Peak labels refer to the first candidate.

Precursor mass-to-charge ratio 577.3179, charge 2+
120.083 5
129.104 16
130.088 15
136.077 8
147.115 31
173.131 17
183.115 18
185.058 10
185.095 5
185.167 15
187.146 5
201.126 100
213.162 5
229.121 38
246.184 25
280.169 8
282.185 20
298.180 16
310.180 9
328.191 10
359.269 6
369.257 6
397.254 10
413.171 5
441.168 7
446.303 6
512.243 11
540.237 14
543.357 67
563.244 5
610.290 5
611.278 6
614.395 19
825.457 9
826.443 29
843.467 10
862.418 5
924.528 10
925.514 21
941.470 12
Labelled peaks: 147.12 -> y1 +K | 246.18 -> y2 +V | 359.27 -> y3 +I | 446.30 -> y4 +S | 543.36 -> y5 +P | 614.40 -> y6 +A | 826.44 -> y8 +DN[Ammonia-loss] | 925.51 -> y9 +V | 229.12 -> b2 +DL | 328.19 -> b3 +V | 540.24 -> b5 +DN[Ammonia-loss] | 611.28 -> b6 +A | 129.10 -> y1-H2O | 130.09 -> y1-NH3 | 310.18 -> b3-H2O | 201.13 -> a2 | 512.24 -> a5 | 185.10 -> internal PS | 185.17 -> internal LV-CO | 213.16 -> internal LV | 280.17 -> internal PSI-H2O | 298.18 -> internal PSI
First choice: DLVDN[Ammonia-loss]APSIVK (more likely than not)
Precursor neutral mass: 1152.621 Da

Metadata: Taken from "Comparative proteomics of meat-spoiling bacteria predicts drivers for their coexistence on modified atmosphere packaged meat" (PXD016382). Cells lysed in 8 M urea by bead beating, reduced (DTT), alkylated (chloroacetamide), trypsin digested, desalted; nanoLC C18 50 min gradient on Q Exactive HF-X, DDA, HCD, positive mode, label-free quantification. Conditions of this sample: material: bacterial cells; medium: meat simulation medium; time: exponential growth phase. Protease for the digest: trypsin. Acquisition: HCD on Q Exactive HF-X.